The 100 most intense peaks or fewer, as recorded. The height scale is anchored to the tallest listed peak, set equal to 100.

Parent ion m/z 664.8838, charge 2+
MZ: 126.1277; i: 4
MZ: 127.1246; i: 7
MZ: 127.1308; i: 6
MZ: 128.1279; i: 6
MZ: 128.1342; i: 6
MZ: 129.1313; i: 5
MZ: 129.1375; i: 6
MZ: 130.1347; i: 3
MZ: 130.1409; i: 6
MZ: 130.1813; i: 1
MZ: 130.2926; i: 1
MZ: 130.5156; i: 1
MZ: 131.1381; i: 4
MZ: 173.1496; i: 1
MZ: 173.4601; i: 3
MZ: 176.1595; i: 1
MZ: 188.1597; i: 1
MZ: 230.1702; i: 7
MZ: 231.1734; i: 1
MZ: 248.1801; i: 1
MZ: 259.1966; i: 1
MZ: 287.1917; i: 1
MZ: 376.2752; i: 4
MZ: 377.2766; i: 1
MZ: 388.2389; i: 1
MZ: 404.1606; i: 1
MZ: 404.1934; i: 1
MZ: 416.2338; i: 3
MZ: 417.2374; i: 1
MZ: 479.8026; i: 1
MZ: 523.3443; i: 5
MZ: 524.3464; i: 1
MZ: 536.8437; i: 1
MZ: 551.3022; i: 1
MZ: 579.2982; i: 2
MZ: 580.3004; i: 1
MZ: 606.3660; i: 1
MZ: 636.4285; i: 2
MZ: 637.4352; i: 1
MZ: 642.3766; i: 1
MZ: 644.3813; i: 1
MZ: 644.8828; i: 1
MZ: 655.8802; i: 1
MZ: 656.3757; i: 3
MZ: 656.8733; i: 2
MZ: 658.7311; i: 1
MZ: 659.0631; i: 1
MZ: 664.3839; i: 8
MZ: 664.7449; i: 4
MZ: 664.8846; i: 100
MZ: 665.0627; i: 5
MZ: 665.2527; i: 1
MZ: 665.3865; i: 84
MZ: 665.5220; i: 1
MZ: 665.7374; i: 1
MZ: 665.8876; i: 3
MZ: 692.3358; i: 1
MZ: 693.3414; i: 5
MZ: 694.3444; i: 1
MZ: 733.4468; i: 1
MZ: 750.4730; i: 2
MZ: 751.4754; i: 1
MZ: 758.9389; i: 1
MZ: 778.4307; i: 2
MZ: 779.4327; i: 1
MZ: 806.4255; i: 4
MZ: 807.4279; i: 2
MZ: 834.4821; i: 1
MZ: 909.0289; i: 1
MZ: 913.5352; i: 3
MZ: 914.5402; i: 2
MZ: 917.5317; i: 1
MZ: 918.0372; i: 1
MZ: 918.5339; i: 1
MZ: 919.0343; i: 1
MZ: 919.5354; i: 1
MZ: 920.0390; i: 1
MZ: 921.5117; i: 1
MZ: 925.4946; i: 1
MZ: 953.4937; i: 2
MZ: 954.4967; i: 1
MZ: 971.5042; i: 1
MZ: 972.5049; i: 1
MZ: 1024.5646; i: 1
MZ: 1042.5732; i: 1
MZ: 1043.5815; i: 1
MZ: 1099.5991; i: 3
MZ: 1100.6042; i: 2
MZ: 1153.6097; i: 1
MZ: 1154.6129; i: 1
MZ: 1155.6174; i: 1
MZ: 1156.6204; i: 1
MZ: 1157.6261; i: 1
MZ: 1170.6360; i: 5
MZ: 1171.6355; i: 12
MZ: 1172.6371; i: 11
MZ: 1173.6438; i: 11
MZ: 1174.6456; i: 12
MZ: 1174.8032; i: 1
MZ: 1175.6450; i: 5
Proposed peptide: [TMT6plex]-GEYNIFK[TMT6plex] [0.99]
Modified residues: a TMT 6/10/11-plex tag on the N-terminus and a TMT 6/10/11-plex tag on K7; Molecular formula: C57[13C]8H99N11[15N]2O16; Calculated mass: 1327.7542 Da; Error: -0.9 ppm; Taxon: Homo sapiens; Measured neutral mass: 1327.753 Da; Residues the ladder does not order: none
Identified fragments: 376.2752 is y1 | 523.3443 is y2 | 636.4285 is y3 | 750.4730 is y4 | 913.5352 is y5 | 1042.5732 is y6 | 287.1917 is b1 | 416.2338 is b2 | 579.2982 is b3 | 693.3414 is b4 | 806.4255 is b5 | 953.4937 is b6 | 733.4468 is y4-NH3 | 1024.5646 is y6-H2O | 259.1966 is a1 | 388.2389 is a2 | 551.3022 is a3 | 778.4307 is a5 | 925.4946 is a6 | 655.8802 is parent-H2O 2+ | 656.3757 is parent-NH3 2+ | 664.8846 is parent 2+ | 230.1702 is whole tag | 126.1277 is reporter | 127.1246 is reporter | 127.1308 is reporter | 128.1279 is reporter | 128.1342 is reporter | 129.1313 is reporter | 129.1375 is reporter | 130.1347 is reporter | 130.1409 is reporter | 131.1381 is reporter | 231.1734 is whole tag M+1 | 377.2766 is y1 M+1 | 417.2374 is b2 M+1 | 524.3464 is y2 M+1 | 580.3004 is b3 M+1 | 637.4352 is y3 M+1 | 656.8733 is parent-NH3 2+ M+1 | 665.3865 is parent 2+ M+1 | 665.8876 is parent 2+ M+2 | 694.3444 is b4 M+1 | 751.4754 is y4 M+1 | 779.4327 is a5 M+1 | 807.4279 is b5 M+1 | 914.5402 is y5 M+1 | 954.4967 is b6 M+1 | 1043.5815 is y6 M+1

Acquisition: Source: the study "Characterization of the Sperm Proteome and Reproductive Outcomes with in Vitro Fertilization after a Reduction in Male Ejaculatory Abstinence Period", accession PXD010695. The biological source of the sample is Homo sapiens. The sample: material: sperm from semen; clinical group: normal. Enzyme: trypsin. The measurements used Orbitrap Fusion as the mass spectrometer and HCD for fragmentation.